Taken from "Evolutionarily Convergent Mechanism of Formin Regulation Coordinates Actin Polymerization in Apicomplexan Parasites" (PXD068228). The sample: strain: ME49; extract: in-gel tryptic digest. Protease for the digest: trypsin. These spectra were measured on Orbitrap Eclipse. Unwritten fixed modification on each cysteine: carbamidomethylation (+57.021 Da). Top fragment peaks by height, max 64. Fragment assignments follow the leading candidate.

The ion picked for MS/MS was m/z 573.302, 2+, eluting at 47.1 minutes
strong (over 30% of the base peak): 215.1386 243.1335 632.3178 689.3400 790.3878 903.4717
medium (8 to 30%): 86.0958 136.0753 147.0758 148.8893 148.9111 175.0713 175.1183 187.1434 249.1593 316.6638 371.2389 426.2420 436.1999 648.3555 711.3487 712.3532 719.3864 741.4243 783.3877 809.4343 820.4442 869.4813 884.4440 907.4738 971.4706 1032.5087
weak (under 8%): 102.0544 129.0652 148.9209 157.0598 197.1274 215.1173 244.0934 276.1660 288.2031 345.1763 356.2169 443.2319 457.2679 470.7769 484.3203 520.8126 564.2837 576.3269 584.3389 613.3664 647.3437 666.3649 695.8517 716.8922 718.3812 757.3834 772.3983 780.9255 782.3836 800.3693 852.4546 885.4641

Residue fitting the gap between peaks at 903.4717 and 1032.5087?
Here the gap is 129.0370, a match for glutamate (E) with its residue mass of 129.0426.

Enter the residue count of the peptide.
10 residues.

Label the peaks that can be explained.
- y1 +R, 175.1183
- y2 +T, 276.1660
- y3 +C, 436.1999
- y5 +PV, 632.3178
- y5++, 316.6638
- y6 +G, 689.3400
- y6++, 345.1763
- y7 +T, 790.3878
- y8 +L, 903.4717
- y9 +E, 1032.5087
- b2 +LE, 243.1335
- b3 +L, 356.2169
- b4 +T, 457.2679
- b9, 971.4706
- y8-H2O, 885.4641
- y8-H2O++, 443.2319
- a2, 215.1386
- internal PV, 197.1274
- immonium L/I, 86.0958
- immonium E, 102.0544

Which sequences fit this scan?
LELTGPVCTR
Estimated confidence: almost certain, 99%

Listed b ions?
b2, b3, b4 and b9.

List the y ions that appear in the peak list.
y1, y2, y3, y5, y6, y7, y8 and y9.

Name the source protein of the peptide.
protein-synthesizing GTPase (TGME49_235970, A0A125YRD3), residues 421 to 430.